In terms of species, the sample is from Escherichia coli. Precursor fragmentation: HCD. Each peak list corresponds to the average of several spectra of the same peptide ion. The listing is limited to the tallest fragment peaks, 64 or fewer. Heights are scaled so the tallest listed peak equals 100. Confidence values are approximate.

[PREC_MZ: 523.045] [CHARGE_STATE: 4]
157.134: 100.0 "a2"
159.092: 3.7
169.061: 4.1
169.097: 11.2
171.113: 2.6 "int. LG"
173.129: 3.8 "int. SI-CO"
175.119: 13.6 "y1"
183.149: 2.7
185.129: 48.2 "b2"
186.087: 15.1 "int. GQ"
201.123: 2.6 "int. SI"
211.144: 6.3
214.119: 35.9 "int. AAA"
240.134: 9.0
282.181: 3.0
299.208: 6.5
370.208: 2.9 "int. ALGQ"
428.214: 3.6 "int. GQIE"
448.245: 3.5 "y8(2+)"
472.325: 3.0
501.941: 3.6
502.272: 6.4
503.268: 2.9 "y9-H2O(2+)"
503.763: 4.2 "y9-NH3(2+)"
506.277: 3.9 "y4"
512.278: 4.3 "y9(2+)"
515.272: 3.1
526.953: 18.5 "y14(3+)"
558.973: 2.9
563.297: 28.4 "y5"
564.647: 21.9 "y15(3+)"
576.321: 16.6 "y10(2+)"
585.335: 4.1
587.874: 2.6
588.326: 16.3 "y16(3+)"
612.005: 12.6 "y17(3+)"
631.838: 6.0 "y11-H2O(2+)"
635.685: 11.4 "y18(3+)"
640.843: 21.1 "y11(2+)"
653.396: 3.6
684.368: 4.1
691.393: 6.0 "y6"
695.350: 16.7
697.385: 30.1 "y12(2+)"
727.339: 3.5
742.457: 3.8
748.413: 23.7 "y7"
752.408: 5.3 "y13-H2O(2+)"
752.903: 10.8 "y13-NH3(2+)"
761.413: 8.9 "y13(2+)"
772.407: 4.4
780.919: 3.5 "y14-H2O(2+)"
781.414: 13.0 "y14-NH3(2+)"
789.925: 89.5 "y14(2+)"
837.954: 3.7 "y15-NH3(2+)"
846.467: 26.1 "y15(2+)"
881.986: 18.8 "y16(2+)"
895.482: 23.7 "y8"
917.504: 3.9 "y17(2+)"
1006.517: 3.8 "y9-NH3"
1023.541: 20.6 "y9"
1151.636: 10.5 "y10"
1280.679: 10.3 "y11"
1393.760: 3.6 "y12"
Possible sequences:
* ALAAALGQIEKQFGKGSIMR, probability 0.99
Mods: none; Formula: C92H157N27O26S; Theoretical neutral mass: 2088.1514 Da; Bonds covered: 16 of 19; Protein: Protein RecA (recA, P0A7G6); Residues: 10-29; Taxon: Escherichia coli; Residues the ladder does not order: A1-L2, S17-M19